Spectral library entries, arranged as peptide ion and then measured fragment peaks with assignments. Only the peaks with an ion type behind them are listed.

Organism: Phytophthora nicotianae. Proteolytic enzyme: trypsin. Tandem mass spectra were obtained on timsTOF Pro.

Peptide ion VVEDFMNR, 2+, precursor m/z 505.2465
• 272.137 (1%) = y2-17
• 420.207 (2%) = y3
• 443.211 (2%) = b4
• 567.274 (14%) = y4
• 682.303 (31%) = y5
• 793.335 (14%) = y6-18
• 794.324 (1%) = y6-17
• 811.343 (100%) = y6
• 893.393 (3%) = y7-17
• 910.409 (25%) = y7
Reliability: 0.99

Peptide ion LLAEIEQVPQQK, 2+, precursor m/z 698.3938
• 227.176 (8%) = b2
• 275.167 (9%) = y2
• 298.213 (10%) = b3
• 427.259 (18%) = b4
• 500.281 (78%) = y4
• 540.343 (15%) = b5
• 641.854 (8%) = y11^2
• 669.392 (8%) = b6
• 727.410 (31%) = y6
• 769.446 (11%) = a7
• 797.432 (19%) = b7
• 856.450 (100%) = y7
• 896.499 (52%) = b8
• 969.518 (79%) = y8
• 1098.587 (38%) = y9
• 1169.637 (57%) = y10
Reliability: 0.99